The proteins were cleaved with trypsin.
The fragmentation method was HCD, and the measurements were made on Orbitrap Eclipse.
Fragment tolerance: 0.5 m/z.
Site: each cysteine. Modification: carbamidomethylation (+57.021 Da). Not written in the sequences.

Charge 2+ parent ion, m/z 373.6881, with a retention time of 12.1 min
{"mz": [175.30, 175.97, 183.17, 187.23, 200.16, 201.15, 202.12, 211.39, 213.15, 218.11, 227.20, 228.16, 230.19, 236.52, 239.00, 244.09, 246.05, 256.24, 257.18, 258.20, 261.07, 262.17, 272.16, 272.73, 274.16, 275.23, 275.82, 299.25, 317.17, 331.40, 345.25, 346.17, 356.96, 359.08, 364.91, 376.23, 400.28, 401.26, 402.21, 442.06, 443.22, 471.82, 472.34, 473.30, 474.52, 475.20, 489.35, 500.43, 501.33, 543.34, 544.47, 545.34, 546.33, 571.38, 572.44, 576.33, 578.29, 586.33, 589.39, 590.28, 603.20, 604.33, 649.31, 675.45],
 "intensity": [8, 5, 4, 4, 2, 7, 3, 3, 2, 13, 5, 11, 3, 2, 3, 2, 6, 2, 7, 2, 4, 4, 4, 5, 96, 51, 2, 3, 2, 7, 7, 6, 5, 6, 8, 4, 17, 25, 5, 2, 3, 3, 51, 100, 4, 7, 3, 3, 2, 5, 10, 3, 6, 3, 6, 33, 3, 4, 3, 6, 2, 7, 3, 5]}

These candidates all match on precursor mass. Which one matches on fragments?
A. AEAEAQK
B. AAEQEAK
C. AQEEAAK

Choice A (AEAEAQK). Tally of matched b and y ions: 9 for A, 6 for B and 4 for C.

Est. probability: 0.95
Identified fragments:
  183.17 b2-H2O
  201.15 b2
  257.18 y2-H2O
  272.16 b3
  275.23 y2
  401.26 b4
  402.21 b4 M+1
  472.34 b5
  546.33 y5
  675.45 y6